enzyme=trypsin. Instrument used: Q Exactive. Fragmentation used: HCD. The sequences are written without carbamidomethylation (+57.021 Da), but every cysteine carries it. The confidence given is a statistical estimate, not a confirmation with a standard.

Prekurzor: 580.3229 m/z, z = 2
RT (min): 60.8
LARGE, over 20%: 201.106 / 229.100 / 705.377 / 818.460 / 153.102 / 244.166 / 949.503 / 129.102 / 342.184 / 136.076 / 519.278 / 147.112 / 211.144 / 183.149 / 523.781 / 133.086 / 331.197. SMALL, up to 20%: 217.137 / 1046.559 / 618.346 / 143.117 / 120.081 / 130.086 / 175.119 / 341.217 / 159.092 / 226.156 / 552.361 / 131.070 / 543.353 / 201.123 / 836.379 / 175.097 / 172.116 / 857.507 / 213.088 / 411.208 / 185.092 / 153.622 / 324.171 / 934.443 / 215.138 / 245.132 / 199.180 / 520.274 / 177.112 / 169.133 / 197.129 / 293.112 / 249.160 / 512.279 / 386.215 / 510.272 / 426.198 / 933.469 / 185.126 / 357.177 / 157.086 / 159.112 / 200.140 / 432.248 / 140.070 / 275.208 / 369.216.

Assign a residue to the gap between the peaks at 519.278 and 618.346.
The match is valine (V): gap 99.068, residue mass 99.068.

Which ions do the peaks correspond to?
201.106 (internal-PM-CO), 229.100 (internal-PM), 705.377 (y7), 818.460 (y8), 244.166 (y2), 949.503 (y9), 129.102 (y1-H2O), 342.184 (b3), 519.278 (y5), 147.112 (y1), 211.144 (b2), 183.149 (a2), 523.781 (y10^2+), 331.197 (y3), 217.137 (internal-MI-CO), 1046.559 (y10), 618.346 (y6), 130.086 (y1-NH3), 226.156 (y2-H2O), 201.123 (internal-IS), 185.092 (internal-SP), 324.171 (b3-H2O), 245.132 (internal-MI), 432.248 (y4)

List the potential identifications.
- IPMISVSTSPK: high

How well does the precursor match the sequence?
Calc. m/z 580.3232, error -0.5 ppm.

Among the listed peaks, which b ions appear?
b2 and b3.

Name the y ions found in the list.
y1, y2, y3, y4, y5, y6, y7, y8, y9 and y10.